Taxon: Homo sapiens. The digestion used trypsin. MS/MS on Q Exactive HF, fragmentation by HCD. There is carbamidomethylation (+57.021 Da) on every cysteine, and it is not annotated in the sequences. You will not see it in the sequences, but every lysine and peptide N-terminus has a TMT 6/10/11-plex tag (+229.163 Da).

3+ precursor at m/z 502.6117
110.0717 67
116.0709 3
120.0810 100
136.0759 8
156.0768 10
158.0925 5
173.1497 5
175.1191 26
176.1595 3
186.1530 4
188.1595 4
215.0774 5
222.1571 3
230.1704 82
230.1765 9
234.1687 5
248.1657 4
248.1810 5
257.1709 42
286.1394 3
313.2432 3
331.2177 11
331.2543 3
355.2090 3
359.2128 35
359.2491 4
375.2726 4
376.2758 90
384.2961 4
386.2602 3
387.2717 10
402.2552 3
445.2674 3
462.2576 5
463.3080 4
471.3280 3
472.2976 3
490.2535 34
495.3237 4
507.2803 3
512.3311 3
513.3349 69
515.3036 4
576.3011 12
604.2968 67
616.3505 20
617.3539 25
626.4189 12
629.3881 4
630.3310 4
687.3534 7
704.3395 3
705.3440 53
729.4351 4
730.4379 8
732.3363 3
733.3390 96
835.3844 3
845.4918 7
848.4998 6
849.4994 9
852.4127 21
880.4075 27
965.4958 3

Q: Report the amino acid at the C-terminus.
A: Lysine, i.e. K.

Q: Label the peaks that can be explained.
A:
376.2758 y1 +K
513.3349 y2 +H
257.1709 y2++
626.4189 y3 +I
359.2128 b1 +E
490.2535 b2 +M
604.2968 b3 +N
733.3390 b4 +E
880.4075 b5 +F
359.2491 y1-NH3
495.3237 y2-H2O
331.2177 a1
462.2576 a2
576.3011 a3
705.3440 a4
852.4127 a5
110.0717 immonium H
120.0810 immonium F
230.1704 tag ion

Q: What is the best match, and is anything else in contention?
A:
- EMNEFIHK - 99%

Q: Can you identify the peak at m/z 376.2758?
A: You are looking at y1 at m/z 376.2758, which corresponds to the last residue (K), charge 1+.

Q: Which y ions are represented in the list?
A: y1, y2 and y3.